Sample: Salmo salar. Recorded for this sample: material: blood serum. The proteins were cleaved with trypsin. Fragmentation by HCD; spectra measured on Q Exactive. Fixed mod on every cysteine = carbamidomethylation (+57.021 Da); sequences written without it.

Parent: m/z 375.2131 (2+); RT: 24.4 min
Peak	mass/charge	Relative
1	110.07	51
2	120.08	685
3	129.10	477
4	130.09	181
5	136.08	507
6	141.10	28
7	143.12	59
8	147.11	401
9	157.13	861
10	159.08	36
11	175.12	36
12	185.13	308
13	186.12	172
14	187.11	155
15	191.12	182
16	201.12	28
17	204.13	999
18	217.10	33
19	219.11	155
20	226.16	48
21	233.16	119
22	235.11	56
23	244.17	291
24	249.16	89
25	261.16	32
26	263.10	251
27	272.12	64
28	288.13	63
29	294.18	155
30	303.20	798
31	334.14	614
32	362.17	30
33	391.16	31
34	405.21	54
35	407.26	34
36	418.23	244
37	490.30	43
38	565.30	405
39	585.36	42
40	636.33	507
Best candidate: IAFDVGK
Assignment confidence: 99%
Explained intensity: 81% | Bonds covered: 6 of 6 | Peptide ends: one end was not made by the enzyme | Residues whose order the peaks leave open: none
What each peak is:
  147.11 y1
  204.13 y2
  303.20 y3
  418.23 y4
  565.30 y5
  636.33 y6
  185.13 b2
  129.10 y1-H2O
  130.09 y1-NH3
  186.12 y2-H2O
  187.11 y2-NH3
  157.13 a2
  191.12 internal AF-CO
  219.11 internal AF
  235.11 internal FD-CO
  263.10 internal FD
  272.12 internal DVG
  334.14 internal AFD
  362.17 internal FDV
  120.08 Imm-F